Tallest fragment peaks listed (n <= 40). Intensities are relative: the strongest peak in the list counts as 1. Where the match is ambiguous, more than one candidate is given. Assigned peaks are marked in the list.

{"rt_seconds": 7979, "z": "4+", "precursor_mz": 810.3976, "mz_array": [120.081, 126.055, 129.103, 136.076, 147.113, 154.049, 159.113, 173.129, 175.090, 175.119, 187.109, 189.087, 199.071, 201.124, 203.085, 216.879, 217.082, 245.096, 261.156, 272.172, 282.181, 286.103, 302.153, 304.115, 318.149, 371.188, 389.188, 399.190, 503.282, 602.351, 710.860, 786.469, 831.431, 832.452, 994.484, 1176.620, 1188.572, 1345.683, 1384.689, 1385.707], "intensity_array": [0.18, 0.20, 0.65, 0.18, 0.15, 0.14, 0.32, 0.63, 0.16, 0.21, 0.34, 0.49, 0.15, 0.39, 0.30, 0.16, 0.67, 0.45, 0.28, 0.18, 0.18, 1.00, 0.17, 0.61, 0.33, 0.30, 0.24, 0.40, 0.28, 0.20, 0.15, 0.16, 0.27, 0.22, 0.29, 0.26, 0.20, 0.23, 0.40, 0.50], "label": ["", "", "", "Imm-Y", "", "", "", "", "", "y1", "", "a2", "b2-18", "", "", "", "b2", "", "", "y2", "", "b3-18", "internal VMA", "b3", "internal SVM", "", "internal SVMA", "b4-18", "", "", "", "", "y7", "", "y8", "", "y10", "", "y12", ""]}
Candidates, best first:
1. SESLISVMAVSEAGDHLQPVGHYTTQTQPR (good)
Modifications: none
Monoisotopic mass: 3237.5724 Da
Share of listed intensity explained: 46%
Bonds covered: 8 of 29
Source protein: 6-phosphogluconolactonase (pgl, B4ESU1)
Location: 247-276
Organism: Proteus mirabilis
Stretches of unproven order: S1-E2, L4-Q18, P19-V20, G21-H22, T24-Q28
Apparently also in the isolation window: TVPM[Oxidation]FNEALVELNK (2+), giving 147.113 [y1], 201.124 [b2], 261.156 [y2], 503.282 [y4], 602.351 [y5], 786.469 [y7], 1176.620 [y10]

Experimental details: The study covers Candida albicans and Proteus mirabilis HI4320. Sample details: strain: HI4320; medium: KBM cell culture medium; treatment: none (unconditioned medium); time: 5 h. The proteins were cleaved with trypsin. MS/MS acquired on Q Exactive HF.